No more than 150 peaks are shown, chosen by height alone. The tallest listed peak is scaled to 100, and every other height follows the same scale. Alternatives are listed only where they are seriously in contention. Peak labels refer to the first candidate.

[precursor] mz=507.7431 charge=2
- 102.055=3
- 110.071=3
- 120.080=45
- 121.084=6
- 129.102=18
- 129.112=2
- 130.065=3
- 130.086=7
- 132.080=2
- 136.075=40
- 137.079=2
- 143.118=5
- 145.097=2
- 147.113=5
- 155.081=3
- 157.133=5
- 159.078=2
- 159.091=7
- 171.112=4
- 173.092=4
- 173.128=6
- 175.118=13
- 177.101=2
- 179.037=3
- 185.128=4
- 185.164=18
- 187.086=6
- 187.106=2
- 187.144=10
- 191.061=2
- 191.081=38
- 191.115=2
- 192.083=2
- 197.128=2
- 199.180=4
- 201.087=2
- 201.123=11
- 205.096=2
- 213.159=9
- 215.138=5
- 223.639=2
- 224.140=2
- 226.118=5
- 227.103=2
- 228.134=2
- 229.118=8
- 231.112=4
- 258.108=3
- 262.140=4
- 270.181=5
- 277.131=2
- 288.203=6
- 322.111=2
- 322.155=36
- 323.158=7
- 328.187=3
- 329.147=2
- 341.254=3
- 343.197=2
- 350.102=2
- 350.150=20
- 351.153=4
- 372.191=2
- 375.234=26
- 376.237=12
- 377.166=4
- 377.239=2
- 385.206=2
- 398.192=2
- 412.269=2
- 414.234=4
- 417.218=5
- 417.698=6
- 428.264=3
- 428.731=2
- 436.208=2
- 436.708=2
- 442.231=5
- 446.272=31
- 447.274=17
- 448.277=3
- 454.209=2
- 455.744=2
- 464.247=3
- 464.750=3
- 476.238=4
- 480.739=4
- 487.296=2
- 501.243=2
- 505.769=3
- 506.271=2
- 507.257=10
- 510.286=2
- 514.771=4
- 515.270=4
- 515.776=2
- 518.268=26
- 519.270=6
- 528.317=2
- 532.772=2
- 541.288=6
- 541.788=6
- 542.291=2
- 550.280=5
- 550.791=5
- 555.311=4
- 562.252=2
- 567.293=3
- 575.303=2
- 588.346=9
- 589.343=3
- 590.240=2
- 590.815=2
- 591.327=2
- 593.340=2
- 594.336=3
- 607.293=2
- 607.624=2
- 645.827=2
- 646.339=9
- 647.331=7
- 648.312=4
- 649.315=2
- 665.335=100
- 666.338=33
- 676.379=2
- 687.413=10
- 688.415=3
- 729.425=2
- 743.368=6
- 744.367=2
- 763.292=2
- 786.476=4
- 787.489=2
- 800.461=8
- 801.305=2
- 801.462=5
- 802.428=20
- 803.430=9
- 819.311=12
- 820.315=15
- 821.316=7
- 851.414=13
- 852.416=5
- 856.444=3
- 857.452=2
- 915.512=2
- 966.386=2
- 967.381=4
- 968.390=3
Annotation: [(175.118, "y1+"), (417.218, "y3+"), (518.268, "y4+"), (665.335, "y5+"), (851.414, "y6+"), (350.150, "b2+"), (501.243, "y4-NH3+"), (648.312, "y5-NH3+"), (417.698, "y6-NH3++"), (322.155, "a2+"), (120.080, "F immonium"), (129.112, "R immonium"), (136.075, "Y immonium"), (159.091, "W immonium"), (121.084, "F immonium 13C"), (137.079, "Y immonium 13C"), (323.158, "a2+ 13C"), (351.153, "b2+ 13C"), (519.270, "y4+ 13C"), (649.315, "y5-NH3+ 13C"), (666.338, "y5+ 13C"), (852.416, "y6+ 13C")]
Hits:
#1 YWFTNQR [98%]
Formula: C48H63N13O12
Monoisotopic mass: 1013.4719 Da
Intensity explained: 38%
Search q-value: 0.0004
Protein match: PH domain-containing protein (CLOSTASPAR_02936, C0D0Z9)
Position in protein: 36-42
Species: [Clostridium] asparagiforme
Observed mass: 1013.472 Da
Order not fixed by the main ion series: N5-Q6
Further peaks fit a co-eluting peptide: DLVVTAIQR, 2+, precursor 507.80. Ions: b2+ 229.118, b3+ 328.187, y4+ 487.296, y5+ 588.346, y6+ 687.413, y7+ 786.476

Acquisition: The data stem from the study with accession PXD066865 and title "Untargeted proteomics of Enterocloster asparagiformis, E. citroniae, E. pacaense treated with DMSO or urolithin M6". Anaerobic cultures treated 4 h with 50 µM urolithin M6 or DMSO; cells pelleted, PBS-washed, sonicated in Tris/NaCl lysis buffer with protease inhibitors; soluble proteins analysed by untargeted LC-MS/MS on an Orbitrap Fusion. Sample conditions: material: cell lysate; treatment: vehicle (DMSO); time: 4 h. Peptides were produced with trypsin as the protease. Tandem mass spectra were obtained on Orbitrap Fusion.